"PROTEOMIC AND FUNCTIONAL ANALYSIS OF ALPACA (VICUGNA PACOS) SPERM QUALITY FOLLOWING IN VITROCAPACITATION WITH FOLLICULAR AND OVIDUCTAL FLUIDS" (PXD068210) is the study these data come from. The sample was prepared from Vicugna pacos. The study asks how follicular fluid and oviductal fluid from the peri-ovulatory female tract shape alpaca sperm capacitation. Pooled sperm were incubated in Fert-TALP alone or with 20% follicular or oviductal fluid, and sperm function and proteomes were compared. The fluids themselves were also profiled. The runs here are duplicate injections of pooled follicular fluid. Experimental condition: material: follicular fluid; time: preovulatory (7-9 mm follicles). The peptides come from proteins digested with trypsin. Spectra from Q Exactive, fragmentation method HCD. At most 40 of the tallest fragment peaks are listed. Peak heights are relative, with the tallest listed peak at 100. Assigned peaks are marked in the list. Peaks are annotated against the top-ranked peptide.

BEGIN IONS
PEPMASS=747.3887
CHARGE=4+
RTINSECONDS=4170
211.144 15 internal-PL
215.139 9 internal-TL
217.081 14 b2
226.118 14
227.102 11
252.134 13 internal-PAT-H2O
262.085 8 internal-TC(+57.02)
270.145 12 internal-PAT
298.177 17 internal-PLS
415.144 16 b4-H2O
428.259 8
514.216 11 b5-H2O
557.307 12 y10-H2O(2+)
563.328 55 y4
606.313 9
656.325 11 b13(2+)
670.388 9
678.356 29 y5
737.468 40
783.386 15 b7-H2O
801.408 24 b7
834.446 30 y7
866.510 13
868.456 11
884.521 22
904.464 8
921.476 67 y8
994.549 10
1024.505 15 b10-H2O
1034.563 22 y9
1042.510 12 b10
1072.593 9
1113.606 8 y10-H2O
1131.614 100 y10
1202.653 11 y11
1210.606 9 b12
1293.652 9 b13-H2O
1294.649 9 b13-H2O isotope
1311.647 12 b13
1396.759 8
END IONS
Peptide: ESSEVLRPGSPATLTC(+57.02)VAPLSGVDFQLR
Confidence: very likely
Formula: C129H212N36O43S; Monoisotopic mass: 2985.5230 Da; Mass error: +0.9 ppm; Bond coverage: 12 of 27; Species: Vicugna pacos; Residues the ladder does not order: E1-S2, S3-R7, P8-S10, P11-A12, L14-V17, G22-V23, F25-R28